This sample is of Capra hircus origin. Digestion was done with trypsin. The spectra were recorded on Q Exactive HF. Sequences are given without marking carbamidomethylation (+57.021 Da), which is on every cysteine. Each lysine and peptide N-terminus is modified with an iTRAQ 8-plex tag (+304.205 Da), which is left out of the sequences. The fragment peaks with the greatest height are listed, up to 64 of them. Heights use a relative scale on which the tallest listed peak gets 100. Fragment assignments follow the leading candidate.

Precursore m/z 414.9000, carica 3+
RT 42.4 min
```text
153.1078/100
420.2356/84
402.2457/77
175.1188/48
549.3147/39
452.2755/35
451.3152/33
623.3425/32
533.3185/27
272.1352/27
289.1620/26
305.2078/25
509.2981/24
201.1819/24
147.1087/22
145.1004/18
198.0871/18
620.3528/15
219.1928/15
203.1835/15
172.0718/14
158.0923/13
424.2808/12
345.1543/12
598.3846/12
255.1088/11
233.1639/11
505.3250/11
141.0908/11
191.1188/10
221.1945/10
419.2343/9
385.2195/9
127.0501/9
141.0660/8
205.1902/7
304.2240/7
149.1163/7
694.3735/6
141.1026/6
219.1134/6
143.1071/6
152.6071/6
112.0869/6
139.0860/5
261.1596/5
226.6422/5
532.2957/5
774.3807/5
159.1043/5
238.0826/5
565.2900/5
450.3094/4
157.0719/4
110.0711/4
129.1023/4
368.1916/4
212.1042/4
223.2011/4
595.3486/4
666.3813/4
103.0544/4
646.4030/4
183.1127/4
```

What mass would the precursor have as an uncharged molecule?
Computed: 1241.678 Da. Method: (m/z − 1.00728) × 3.

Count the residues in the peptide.
8 residues in total.

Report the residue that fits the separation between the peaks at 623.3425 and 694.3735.
Between the peaks lies a gap of 71.0310, matching alanine (A), for which the residue mass is 71.0371.

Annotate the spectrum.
{"175.1188": "y1 +R", "289.1620": "y2 +N", "402.2457": "y3 +L", "549.3147": "y4 +F", "620.3528": "y5 +A", "452.2755": "b1 +F", "509.2981": "b2 +G", "623.3425": "b3 +N", "694.3735": "b4 +A", "158.0923": "y1-NH3", "272.1352": "y2-NH3", "385.2195": "y3-NH3", "532.2957": "y4-NH3", "774.3807": "y7-NH3", "424.2808": "a1", "595.3486": "a3", "112.0869": "imm(R-NH3)"}

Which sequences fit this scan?
FGNAFLNR
Confidence: confident, 99%